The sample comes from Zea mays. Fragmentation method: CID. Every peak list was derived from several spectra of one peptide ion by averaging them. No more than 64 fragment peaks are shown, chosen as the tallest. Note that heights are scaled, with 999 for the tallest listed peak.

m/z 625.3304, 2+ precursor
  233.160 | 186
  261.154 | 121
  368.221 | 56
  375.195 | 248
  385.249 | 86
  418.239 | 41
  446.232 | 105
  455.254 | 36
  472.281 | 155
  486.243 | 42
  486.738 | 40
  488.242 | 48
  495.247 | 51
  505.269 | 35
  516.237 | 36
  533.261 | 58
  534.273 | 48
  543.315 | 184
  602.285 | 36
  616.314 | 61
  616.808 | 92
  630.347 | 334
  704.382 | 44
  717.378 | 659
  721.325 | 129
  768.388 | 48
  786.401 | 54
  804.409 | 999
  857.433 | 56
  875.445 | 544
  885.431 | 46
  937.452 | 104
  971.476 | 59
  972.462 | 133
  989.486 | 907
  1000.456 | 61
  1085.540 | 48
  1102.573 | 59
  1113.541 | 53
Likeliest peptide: FLNASSSASPLR, confident, 99%
Peak assignments:
y3: 385.249
y4: 472.281
y5: 543.315
y6: 630.347
y7: 717.378
y8: 804.409
y9: 875.445
y10: 989.486
y10++: 495.247
y11: 1102.573
b2: 261.154
b3: 375.195
b4: 446.232
b5: 533.261
y3-NH3: 368.221
y4-NH3: 455.254
y8-H2O: 786.401
y9-H2O: 857.433
y10-H2O: 971.476
y10-NH3: 972.462
y10-H2O++: 486.243
y10-NH3++: 486.738
y11-NH3: 1085.540
b5-NH3: 516.237
b6-H2O: 602.285
a2: 233.160
a4: 418.239
a5: 505.269
prec-H2O++: 616.314
prec-NH3++: 616.808